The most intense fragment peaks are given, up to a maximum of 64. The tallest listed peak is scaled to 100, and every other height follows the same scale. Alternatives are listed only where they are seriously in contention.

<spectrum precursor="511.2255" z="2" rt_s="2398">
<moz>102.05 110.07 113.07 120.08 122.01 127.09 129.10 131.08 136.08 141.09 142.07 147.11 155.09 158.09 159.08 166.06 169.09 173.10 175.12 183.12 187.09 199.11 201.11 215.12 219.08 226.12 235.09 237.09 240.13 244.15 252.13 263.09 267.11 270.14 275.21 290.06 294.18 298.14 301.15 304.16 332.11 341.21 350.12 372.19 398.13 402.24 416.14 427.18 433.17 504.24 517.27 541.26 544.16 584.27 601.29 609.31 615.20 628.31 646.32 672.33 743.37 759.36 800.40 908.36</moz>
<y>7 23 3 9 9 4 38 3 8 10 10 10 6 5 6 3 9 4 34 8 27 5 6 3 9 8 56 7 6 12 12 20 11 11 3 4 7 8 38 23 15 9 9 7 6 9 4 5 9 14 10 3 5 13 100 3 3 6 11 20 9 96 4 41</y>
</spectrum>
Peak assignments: 175.12 y1, 304.16 y2, 504.24 y4, 601.29 y5, 301.15 y5(2+), 672.33 y6, 759.36 y7, 908.36 y8, 263.09 b2, 350.12 b3, 158.09 y1-17, 584.27 y5-17, 332.11 b3-18, 235.09 a2, 240.13 internal APA, 298.14 internal PAE, 427.18 internal PAEE, 102.05 immonium E
First choice: LC(mmts)SAPAEER (prob. 0.99)
Mods: methylthio (MMTS) blocking on C2
Chemical formula: C40H68N12O15S2
Calculated mass: 1020.4369 Da
Precursor error: -0.4 ppm
Share of listed intensity explained: 57%
Bond coverage: 7 of 8
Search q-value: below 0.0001
Protein: Albumin (ALB, P19121)
Position in protein: 541-549
Species: Gallus gallus

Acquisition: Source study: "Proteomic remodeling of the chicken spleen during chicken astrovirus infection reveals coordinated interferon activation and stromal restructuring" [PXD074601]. Sample organism: Gallus gallus. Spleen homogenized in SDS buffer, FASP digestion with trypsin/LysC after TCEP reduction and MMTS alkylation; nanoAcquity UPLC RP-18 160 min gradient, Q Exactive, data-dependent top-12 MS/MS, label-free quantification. Recorded for this sample: strain: specific-pathogen-free White Leghorn; material: spleen; time: 4 days post-infection. The digesting enzyme was trypsin. Spectrometer: Q Exactive.